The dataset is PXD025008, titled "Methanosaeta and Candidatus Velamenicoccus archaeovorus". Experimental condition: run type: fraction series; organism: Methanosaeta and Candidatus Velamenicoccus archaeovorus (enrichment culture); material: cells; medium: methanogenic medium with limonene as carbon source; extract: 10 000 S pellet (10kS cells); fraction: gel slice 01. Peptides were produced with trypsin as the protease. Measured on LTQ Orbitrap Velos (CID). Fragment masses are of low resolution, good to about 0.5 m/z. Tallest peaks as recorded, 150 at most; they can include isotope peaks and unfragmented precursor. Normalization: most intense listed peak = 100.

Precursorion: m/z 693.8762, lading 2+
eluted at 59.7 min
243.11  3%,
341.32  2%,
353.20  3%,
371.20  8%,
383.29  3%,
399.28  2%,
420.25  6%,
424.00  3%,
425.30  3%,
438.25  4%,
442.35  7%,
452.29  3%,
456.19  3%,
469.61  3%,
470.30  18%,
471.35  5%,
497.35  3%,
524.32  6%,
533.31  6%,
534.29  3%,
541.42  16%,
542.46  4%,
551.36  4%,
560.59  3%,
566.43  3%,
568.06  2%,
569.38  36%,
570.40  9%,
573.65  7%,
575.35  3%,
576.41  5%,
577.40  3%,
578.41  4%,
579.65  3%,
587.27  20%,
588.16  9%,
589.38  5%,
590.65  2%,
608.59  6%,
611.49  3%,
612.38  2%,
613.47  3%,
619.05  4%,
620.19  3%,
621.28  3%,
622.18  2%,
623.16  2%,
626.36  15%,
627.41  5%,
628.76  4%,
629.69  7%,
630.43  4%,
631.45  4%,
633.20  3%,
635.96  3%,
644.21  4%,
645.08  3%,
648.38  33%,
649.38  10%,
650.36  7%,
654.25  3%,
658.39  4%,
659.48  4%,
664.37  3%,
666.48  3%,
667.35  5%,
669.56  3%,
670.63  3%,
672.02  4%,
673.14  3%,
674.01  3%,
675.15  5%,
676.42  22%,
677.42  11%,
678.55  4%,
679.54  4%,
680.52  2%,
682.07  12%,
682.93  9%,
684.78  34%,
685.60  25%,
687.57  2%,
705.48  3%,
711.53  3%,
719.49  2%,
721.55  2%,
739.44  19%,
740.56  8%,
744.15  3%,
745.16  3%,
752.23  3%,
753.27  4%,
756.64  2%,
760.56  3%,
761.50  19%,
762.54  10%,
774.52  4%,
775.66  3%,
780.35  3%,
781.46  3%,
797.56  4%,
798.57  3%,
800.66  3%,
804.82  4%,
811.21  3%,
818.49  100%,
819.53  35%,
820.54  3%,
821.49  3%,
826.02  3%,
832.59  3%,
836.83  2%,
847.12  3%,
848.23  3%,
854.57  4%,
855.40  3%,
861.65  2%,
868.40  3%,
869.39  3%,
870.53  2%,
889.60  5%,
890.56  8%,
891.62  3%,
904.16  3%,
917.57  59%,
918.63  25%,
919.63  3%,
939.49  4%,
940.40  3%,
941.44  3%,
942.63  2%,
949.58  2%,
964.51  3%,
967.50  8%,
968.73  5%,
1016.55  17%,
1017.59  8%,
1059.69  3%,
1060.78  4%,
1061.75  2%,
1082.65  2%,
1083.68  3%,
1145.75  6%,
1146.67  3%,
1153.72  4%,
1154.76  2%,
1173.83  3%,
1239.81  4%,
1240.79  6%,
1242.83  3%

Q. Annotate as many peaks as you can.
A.
420.25 → y4
533.31 → y5
648.38 → y6
761.50 → y7
818.49 → y8
917.57 → y9
1016.55 → y10
1145.75 → y11
371.20 → b4
470.30 → b5
569.38 → b6
626.36 → b7
739.44 → b8
854.57 → b9
967.50 → b10
1082.65 → b11
1153.72 → b12
353.20 → b4-H2O
452.29 → b5-H2O
551.36 → b6-H2O
949.58 → b10-H2O
442.35 → a5
541.42 → a6
684.78 → precursor-H2O 2+
471.35 → b5 iso1
534.29 → y5 iso1
570.40 → b6 iso1
627.41 → b7 iso1
649.38 → y6 iso1
740.56 → b8 iso1
762.54 → y7 iso1
819.53 → y8 iso1
918.63 → y9 iso1
1017.59 → y10 iso1
1146.67 → y11 iso1
1154.76 → b12 iso1

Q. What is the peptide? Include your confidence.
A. AGIEVVGIDLDASK, probability 99%

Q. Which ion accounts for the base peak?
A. That peak, m/z 818.49, is y8: the last 8 residues (GIDLDASK), charge 1+.

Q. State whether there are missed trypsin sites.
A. No site was missed.